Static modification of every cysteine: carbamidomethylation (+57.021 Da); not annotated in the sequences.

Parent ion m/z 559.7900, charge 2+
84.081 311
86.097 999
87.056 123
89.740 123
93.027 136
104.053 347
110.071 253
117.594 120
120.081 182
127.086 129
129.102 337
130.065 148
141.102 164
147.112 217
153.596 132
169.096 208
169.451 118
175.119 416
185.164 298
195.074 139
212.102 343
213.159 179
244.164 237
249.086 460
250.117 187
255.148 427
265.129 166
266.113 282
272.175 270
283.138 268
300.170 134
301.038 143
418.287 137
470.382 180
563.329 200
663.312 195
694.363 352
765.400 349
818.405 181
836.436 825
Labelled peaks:
- imm. L/I, 86.097
- a1, 87.056
- imm. M, 104.053
- imm. F, 120.081
- internal PA-28, 141.102
- internal PA, 169.096
- y1, 175.119
- b2-17, 195.074
- b2, 212.102
- a3, 255.148
- b3-18, 265.129
- b3-17, 266.113
- b3, 283.138
- y4, 563.329
- y5, 694.363
- y6, 765.400
- y7, 836.436
Sequences that fit: {"NPAAAMQFLR": 0.99}
Formula: C49H79N15O13S; Calculated monoisotopic mass: 1117.5702 Da; Bonds covered: 6 of 9; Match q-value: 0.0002; From protein: Putative Soluble lytic murein transglycosylase (NITMOv2_4174, A0A0K2GI71); Location: 106-115; Taxon: Nitrospira moscoviensis; Measured neutral mass: 1117.565 Da

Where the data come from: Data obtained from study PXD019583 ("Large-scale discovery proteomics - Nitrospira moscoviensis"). This one is from Nitrospira moscoviensis. Sample details: run type: fraction series; strain: M-1; genome: NZ_CP011801.1; material: cells; medium: NOB mineral salts medium with nitrite; setting: membrane bioreactor, steady state; extract: soluble protein fraction, high pH reversed-phase fractionated; fraction: high pH fraction 7. enzyme=trypsin. For these measurements the instrument was Q Exactive.